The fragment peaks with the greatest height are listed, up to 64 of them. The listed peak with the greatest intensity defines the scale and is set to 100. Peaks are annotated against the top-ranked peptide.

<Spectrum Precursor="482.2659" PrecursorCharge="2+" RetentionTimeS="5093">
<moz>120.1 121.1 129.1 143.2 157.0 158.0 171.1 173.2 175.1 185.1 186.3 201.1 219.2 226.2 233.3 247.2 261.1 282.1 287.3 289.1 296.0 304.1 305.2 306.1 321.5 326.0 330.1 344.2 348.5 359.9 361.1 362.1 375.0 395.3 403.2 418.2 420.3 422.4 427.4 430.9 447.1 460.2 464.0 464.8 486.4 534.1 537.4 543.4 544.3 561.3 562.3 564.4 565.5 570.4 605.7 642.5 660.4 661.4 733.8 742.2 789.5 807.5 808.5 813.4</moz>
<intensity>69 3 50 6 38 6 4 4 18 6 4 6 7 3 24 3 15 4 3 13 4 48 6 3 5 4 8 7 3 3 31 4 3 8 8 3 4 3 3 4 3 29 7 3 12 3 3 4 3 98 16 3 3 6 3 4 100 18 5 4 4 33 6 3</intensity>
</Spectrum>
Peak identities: 175.1 (y1); 361.1 (y3); 460.2 (y4); 561.3 (y5); 660.4 (y6); 807.5 (y7); 157.0 (b1); 403.2 (b3); 344.2 (y3-NH3); 395.3 (y7-H2O++); 486.4 (b4-H2O); 129.1 (a1); 304.1 (y2 or b2); 120.1 (imm. F); 362.1 (y3 13C); 562.3 (y5 13C); 661.4 (y6 13C); 808.5 (y7 13C)
Interpretation: (carb)-LFVTVGER (prob. 90%)
Monoisotopic mass: 962.5185 Da | Explained intensity: 72% | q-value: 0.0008 | Measured neutral mass: 962.517 Da

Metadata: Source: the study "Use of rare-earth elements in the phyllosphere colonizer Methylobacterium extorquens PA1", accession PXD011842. The origin of the sample is Methylorubrum extorquens PA1. Experimental condition: strain: PA1; material: bacterial cells; setting: in planta (Arabidopsis thaliana phyllosphere). Digested with trypsin. How were the spectra acquired? On Orbitrap Fusion, using HCD. Fragment masses are of low resolution, good to about 0.5 m/z.